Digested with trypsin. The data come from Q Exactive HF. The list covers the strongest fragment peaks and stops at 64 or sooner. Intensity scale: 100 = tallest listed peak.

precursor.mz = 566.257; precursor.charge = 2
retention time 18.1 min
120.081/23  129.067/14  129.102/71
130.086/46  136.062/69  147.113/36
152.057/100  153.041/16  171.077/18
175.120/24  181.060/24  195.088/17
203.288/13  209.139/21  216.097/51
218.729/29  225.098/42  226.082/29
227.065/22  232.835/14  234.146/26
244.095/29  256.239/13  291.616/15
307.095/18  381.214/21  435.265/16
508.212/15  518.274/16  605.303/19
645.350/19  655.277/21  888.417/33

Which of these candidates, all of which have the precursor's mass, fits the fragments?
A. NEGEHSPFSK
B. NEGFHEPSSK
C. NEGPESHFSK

C.

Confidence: 99%
Ions assigned: [(129.102, "y1-H2O"), (216.097, "a2"), (130.086, "y1-NH3"), (147.113, "y1"), (888.417, "y8"), (226.082, "b2-H2O"), (244.095, "b2"), (234.146, "y2"), (120.081, "imm(F)"), (227.065, "b2-NH3"), (381.214, "y3"), (605.303, "y5"), (518.274, "y4")]